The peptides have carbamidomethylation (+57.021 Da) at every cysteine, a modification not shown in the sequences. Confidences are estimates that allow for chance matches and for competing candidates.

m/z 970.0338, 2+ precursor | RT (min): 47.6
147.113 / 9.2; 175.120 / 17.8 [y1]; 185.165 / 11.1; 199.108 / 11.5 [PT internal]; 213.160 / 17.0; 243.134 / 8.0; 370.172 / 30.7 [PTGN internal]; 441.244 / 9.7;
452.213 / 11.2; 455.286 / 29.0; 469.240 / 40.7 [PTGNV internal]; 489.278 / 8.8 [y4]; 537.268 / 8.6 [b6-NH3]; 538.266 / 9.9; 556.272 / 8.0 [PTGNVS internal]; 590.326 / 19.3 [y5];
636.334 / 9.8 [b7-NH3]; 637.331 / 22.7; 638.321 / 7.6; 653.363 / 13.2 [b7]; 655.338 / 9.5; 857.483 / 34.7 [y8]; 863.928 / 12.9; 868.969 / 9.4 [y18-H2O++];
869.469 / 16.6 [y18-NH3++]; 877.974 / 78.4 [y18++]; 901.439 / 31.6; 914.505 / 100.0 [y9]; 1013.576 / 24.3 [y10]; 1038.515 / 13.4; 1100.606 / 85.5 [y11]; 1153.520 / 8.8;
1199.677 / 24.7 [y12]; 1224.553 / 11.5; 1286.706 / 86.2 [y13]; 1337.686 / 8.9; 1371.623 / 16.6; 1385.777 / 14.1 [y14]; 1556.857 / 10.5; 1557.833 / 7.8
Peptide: ALPTGNVSVSVGPAVTSQVR
Confidence in the match: 0.99
Close rivals: none
Elemental formula: C83H143N25O28
Calculated monoisotopic mass: 1938.0534 Da
Precursor mass error: -0.2 ppm
Share of listed intensity explained: 71%
Bond coverage: 11 of 19
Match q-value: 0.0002

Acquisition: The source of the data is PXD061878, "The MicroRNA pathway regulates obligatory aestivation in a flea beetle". Biological source: Psylliodes chrysocephalus. Sample conditions: material: whole body, adult females (pool of 4). Digest: trypsin. Fragmentation was carried out by HCD, with Q Exactive as the instrument.